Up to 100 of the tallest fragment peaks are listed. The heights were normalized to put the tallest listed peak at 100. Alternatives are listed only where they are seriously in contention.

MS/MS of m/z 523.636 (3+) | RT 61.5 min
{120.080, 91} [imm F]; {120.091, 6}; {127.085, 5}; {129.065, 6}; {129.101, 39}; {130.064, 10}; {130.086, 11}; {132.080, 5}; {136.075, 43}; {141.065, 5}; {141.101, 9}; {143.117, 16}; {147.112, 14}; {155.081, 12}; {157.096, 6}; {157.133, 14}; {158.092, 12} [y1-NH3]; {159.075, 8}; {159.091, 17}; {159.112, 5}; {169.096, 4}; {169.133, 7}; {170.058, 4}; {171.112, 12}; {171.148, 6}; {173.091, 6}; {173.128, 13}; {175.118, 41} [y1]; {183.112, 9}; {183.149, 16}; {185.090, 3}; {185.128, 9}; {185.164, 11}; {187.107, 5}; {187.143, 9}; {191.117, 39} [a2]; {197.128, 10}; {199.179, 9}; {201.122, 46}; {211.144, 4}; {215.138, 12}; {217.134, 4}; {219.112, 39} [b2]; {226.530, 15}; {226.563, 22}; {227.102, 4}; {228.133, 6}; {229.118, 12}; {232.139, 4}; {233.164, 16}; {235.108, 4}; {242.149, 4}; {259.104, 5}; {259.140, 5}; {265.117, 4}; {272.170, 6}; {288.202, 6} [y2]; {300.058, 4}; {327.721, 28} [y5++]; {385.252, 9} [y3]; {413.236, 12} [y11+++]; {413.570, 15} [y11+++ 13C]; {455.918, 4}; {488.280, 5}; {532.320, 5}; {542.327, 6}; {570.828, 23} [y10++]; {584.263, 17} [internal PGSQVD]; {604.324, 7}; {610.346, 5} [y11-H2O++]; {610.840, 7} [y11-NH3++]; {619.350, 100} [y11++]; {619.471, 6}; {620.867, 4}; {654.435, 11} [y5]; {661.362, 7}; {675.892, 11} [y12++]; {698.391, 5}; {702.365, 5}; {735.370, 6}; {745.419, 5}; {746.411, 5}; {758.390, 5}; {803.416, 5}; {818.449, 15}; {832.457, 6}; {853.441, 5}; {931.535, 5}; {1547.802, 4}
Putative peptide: AFLPGSQVDLRPIR
Conf.: firm
Modified residues: none | Chemical formula: C71H117N21O19 | Calculated monoisotopic mass: 1567.8835 Da | Bonds covered: 7 of 13 | Neutral mass: 1567.886 Da

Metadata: Conditions of this sample: material: tomb wall material. enzyme=trypsin. The instrument was Orbitrap Exploris 480.